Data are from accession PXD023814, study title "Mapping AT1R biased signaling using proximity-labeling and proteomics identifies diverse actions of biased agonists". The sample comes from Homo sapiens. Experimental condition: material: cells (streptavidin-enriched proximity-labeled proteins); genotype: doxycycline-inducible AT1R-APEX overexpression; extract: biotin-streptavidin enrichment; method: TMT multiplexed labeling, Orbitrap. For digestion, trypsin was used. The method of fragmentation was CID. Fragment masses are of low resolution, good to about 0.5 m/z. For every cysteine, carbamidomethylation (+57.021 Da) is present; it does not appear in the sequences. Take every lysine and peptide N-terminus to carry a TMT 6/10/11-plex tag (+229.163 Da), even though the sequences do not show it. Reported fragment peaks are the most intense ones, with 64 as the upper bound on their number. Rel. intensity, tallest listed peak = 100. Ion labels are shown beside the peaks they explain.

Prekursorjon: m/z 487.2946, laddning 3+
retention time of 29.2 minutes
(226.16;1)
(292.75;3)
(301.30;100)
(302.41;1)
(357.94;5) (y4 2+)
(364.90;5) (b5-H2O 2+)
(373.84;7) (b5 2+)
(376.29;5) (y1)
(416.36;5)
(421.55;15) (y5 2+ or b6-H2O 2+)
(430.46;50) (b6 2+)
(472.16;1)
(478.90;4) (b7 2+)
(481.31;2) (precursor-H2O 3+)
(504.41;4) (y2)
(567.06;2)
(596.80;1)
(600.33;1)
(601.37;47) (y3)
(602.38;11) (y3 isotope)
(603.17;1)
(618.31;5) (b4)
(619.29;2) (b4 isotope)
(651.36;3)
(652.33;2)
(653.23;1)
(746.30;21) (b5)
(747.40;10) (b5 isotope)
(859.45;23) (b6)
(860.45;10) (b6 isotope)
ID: LGMSQIPQK
Confidence: secure, 99%
Modified residues: only the fixed ones; Molecular formula: C59[13C]8H116N14[15N]2O17S; Calculated mass: 1458.8634 Da; Precursor error: -1.0 ppm; Matched intensity: 65%; Bond coverage: 5 of 8; Precursor neutral mass: 1458.862 Da; Residues whose order the peaks leave open: L1-S4